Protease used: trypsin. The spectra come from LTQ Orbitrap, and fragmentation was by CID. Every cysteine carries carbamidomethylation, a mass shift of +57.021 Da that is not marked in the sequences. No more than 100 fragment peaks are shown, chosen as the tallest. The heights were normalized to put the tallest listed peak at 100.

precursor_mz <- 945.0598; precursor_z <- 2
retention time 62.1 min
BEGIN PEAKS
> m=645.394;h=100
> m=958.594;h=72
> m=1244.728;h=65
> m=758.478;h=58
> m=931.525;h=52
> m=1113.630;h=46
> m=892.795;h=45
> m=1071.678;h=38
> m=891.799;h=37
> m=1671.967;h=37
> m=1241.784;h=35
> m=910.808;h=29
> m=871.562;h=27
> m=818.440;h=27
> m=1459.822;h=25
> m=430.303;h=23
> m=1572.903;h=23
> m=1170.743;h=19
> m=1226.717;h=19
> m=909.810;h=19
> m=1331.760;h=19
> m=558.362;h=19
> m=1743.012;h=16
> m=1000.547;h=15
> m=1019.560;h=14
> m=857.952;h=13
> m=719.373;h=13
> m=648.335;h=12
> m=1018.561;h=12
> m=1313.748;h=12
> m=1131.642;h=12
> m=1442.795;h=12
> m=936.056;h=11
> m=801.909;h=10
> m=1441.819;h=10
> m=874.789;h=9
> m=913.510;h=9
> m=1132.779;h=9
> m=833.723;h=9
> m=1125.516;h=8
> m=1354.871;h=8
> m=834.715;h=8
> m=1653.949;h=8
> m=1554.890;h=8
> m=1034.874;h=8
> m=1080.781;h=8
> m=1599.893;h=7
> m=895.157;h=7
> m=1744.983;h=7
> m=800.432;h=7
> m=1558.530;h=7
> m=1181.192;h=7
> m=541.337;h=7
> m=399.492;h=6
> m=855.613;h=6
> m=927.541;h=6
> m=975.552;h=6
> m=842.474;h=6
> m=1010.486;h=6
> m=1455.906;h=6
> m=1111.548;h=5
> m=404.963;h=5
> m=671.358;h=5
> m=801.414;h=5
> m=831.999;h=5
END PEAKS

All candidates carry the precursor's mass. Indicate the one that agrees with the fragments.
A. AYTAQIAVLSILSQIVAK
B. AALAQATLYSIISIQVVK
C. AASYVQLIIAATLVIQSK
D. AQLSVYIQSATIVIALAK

AYTAQIAVLSILSQIVAK, option A.

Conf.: 0.99
Matched peaks: 430.303 (y4), 558.362 (y5 +Q), 645.394 (y6 +S), 758.478 (y7 +L), 871.562 (y8 +I), 958.594 (y9 +S), 1071.678 (y10 +L), 1170.743 (y11 +V), 1241.784 (y12 +A), 1354.871 (y13 +I), 648.335 (b6), 719.373 (b7 +A), 818.440 (b8 +V), 931.525 (b9 +L), 1018.561 (b10 +S), 1131.642 (b11 +I), 1244.728 (b12 +L), 1331.760 (b13 +S), 1459.822 (b14 +Q), 1572.903 (b15 +I), 1671.967 (b16 +V), 1743.012 (b17 +A), 541.337 (y5-NH3), 800.432 (b8-H2O), 801.414 (b8-NH3), 913.510 (b9-H2O), 1000.547 (b10-H2O), 1113.630 (b11-H2O), 1226.717 (b12-H2O), 1313.748 (b13-H2O), 1441.819 (b14-H2O), 1442.795 (b14-NH3), 1554.890 (b15-H2O), 1653.949 (b16-H2O), 936.056 (precursor-H2O^2), 1019.560 (b10 iso1)